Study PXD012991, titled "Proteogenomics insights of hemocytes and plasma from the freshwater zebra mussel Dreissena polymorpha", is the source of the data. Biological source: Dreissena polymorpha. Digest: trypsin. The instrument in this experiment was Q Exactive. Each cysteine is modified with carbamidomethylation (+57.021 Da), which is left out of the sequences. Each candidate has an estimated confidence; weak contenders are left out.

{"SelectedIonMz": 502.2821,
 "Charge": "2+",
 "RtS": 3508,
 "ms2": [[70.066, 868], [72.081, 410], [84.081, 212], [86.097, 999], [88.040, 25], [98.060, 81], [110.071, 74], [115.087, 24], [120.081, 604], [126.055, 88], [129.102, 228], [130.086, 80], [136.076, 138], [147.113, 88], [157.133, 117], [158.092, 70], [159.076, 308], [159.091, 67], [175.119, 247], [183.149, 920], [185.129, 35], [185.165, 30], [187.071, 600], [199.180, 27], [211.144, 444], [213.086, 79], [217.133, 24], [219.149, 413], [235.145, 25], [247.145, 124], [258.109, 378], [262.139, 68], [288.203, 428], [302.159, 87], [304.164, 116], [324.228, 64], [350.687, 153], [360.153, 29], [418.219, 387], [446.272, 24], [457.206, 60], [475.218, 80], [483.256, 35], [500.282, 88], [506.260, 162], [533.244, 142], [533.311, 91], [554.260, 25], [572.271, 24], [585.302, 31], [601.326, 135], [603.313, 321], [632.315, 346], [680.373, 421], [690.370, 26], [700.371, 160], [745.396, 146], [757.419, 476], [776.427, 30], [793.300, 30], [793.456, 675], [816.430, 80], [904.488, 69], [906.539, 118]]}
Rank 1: VFGVTPDLR, very high, 99%
PTMs: none
Precursor error: -0.2 ppm
Intensity explained: 38%
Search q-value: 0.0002
Taxon: Dreissena polymorpha
Measured neutral mass: 1002.550 Da
Order not shown by the fragments: V4-T5, P6-D7
Annotated peaks:
70.066: imm P
72.081: imm V
86.097: imm L/I
88.040: imm D
120.081: imm F
158.092: y1-NH3
175.119: y1
219.149: a2
247.145: b2
288.203: y2
304.164: b3
483.256: y4-NH3
500.282: y4
757.419: y7
904.488: y8
Looks chimeric with: DAALVDGWR, charge 2, m/z 501.75; its peaks: b2 187.071, b3 258.109, y3 418.219, y4 533.244, y5 632.315, y6 745.396, y7 816.430